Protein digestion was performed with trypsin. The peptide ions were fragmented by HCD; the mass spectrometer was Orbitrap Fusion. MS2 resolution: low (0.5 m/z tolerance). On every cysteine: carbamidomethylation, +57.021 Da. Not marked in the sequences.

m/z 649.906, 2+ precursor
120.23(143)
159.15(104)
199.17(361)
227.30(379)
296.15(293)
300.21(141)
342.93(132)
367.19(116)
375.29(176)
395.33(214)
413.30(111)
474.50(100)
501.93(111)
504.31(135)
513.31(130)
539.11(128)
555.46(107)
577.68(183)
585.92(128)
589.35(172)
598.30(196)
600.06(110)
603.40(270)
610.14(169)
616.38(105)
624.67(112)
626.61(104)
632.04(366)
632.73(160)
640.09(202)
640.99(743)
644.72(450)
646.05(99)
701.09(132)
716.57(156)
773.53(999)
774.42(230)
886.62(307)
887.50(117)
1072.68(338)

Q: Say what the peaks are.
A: 199.17 (a(2)); 227.30 (b(2)); 375.29 (y(3)); 395.33 (b(4)-H2O); 413.30 (b(4)); 504.31 (y(4)); 555.46 (a(6)); 603.40 (y(5)); 640.99 (prec-H2O++); 716.57 (y(6)); 773.53 (y(7)); 774.42 (y(7) 13C); 886.62 (y(8)); 887.50 (y(8) 13C); 1072.68 (y(10))

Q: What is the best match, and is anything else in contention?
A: LLSVIGLVEISR
How sure: almost certain

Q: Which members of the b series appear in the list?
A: b2 and b4.